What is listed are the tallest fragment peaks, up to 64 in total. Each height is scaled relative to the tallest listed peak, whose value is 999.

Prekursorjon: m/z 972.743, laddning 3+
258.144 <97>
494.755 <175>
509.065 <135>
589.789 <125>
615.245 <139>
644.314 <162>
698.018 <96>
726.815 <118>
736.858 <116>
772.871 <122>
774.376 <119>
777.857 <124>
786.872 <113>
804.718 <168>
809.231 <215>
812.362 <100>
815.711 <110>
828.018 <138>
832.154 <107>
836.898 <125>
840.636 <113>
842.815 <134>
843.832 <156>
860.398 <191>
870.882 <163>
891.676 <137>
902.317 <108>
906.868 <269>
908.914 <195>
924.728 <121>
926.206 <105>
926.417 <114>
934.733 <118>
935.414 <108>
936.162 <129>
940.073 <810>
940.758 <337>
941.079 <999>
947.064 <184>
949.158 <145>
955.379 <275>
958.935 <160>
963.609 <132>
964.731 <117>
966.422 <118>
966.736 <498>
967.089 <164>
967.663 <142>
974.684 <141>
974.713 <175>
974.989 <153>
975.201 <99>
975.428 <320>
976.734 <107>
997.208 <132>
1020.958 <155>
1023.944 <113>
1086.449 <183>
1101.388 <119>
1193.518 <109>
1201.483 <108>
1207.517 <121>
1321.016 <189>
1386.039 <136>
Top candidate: EKEEKESEDKPEIEDVGS[Phospho]DEEEEK
Chance of being right: 90%
Calculated monoisotopic mass: 2915.1969 Da; Intensity explained: 30%; Bond coverage: 7 of 23; Organism: Homo sapiens; Order taken from the database: E1-K2, E3-K5, E6-S7, E8-D9, P11-D15, V16-E22, E23-K24
Fragment assignments: 258.144 -> b2 | 644.314 -> b5 | 777.857 -> b13-NH3++ | 842.815 -> y14++ | 860.398 -> b7 | 906.868 -> y15++ | 940.073 -> p-H3PO4+++ | 955.379 -> y16-H2O++ | 966.736 -> p-H2O+++ | 1020.958 -> b18-H3PO4++ | 1086.449 -> b9-H2O | 1101.388 -> y9 | 1207.517 -> b21-H3PO4++ | 1321.016 -> b22++

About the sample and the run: Sample origin: Homo sapiens. Proteins were cut into peptides with trypsin. MS/MS acquired on autoflex.